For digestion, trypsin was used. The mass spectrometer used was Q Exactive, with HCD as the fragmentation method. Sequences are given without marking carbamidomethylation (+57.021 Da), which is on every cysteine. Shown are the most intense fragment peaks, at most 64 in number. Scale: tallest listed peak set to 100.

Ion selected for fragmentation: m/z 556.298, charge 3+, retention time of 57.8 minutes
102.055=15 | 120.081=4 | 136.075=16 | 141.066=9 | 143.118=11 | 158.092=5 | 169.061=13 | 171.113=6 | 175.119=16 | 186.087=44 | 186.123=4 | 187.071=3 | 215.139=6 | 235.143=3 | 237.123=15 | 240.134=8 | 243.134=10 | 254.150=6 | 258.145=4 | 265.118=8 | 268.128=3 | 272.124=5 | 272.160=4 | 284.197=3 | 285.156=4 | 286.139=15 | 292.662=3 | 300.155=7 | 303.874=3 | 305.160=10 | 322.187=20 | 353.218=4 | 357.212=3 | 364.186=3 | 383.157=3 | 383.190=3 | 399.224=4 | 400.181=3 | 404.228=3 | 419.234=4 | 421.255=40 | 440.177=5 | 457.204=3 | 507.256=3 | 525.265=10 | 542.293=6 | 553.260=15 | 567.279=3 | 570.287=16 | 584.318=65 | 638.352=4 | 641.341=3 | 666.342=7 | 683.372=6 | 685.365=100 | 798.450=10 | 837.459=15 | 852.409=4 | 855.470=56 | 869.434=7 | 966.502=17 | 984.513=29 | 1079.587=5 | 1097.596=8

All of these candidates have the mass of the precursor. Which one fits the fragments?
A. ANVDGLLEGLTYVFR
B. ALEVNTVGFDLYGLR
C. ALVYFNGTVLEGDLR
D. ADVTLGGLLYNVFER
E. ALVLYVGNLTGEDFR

Option A, ANVDGLLEGLTYVFR. Matching the b and y ions to the spectrum gives 17 for A, 1 for B, 2 for C, 4 for D and 3 for E.

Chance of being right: 99%
Peak identities: y1 +R at 175.119 | y2 +F at 322.187 | y3 +V at 421.255 | y4 +Y at 584.318 | y4²⁺ at 292.662 | y5 +T at 685.365 | y6 +L at 798.450 | y7 +G at 855.470 | y8 +E at 984.513 | y9 +L at 1097.596 | b2 +AN at 186.087 | b3 +V at 285.156 | b4 +D at 400.181 | b5 +G at 457.204 | b6 +L at 570.287 | b7 +L at 683.372 | b9 +EG at 869.434 | y2-NH3 at 305.160 | y3-NH3 at 404.228 | y7-H2O at 837.459 | y7-H2O²⁺ at 419.234 | y8-H2O at 966.502 | y9-H2O at 1079.587 | b2-NH3 at 169.061 | b3-NH3 at 268.128 | b4-NH3 at 383.157 | b5-NH3 at 440.177 | b6-NH3 at 553.260 | b7-NH3 at 666.342 | b9-NH3 at 852.409 | a2 at 158.092 | a6 at 542.293 | internal GL-CO at 143.118 | internal GL at 171.113 | internal EG at 187.071 | internal LT at 215.139 | internal TY-CO at 237.123 | internal LE at 243.134 | internal GLT-H2O at 254.150 | internal TY at 265.118 | internal VDG at 272.124 | internal GLT at 272.160 | internal GLL at 284.197 | internal DGL at 286.139 | internal LEG at 300.155 | internal TYV at 364.186 | internal DGLL at 399.224 | imm. E at 102.055 | imm. F at 120.081 | imm. Y at 136.075